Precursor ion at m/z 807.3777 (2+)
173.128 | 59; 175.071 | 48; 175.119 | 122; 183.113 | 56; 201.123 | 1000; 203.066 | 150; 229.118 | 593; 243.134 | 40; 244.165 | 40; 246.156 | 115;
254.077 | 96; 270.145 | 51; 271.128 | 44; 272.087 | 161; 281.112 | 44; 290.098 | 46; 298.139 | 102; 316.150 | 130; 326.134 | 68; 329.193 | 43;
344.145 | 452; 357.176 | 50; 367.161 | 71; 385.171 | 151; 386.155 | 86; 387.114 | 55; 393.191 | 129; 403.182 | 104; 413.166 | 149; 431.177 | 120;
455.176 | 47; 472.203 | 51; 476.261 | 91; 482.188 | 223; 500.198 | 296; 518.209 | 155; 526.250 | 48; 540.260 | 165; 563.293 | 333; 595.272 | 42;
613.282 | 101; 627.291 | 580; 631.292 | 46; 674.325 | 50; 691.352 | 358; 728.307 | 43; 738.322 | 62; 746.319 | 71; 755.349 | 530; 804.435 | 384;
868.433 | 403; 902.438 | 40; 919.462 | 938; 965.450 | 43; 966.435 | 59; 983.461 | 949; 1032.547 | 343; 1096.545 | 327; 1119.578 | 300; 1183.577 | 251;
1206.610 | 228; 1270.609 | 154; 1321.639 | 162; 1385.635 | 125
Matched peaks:
m/z 175.07: int(SS)
m/z 175.12: y1+
m/z 201.12: a2+
m/z 203.07: int(N(+0.98)S)
m/z 229.12: b2+
m/z 246.16: y2+
m/z 272.09: int(N(+0.98)SS-H2O)
m/z 290.10: int(N(+0.98)SS)
m/z 316.15: a3+
m/z 326.13: b3-H2O+
m/z 329.19: y3-CH4SO+
m/z 344.15: b3+
m/z 357.18: int(DLQ)
m/z 393.19: y3+
m/z 403.18: a4+
m/z 413.17: b4-H2O+
m/z 431.18: b4+
m/z 476.26: y4-CH4SO+
m/z 500.20: b5-H2O+
m/z 518.21: b5+
m/z 540.26: y4+
m/z 563.29: y5-CH4SO+
m/z 613.28: b6-H2O+
m/z 627.29: y5+
m/z 631.29: b6+
m/z 691.35: y6-CH4SO+
m/z 728.31: b7-H2O+
m/z 738.32: y6-NH3+
m/z 746.32: b7+
m/z 755.35: y6+
m/z 804.44: y7-CH4SO+
m/z 868.43: y7+
m/z 919.46: y8-CH4SO+
m/z 965.45: y8-H2O+
m/z 966.44: y8-NH3+
m/z 983.46: y8+
m/z 1032.55: y9-CH4SO+
m/z 1096.55: y9+
m/z 1119.58: y10-CH4SO+
m/z 1183.58: y10+
m/z 1206.61: y11-CH4SO+
m/z 1270.61: y11+
m/z 1321.64: y12-CH4SO+
m/z 1385.64: y12+
Best hit: DLN(+0.98)SSIDLQSFM(+15.99)AR
Estimated confidence: 0.99
Next best: none found
Theoretical neutral mass: 1612.7403 Da
Precursor error: +0.3 ppm
Intensity explained: 89%
Cleavages seen: 12 of 13
Neutral mass: 1612.741 Da
Order not shown by the fragments: D1-L2

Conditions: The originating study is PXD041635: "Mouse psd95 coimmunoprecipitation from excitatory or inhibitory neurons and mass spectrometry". The biological material was derived from Mus musculus. Protein digestion was performed with trypsin. Fragment spectra were generated by HCD and measured on LTQ.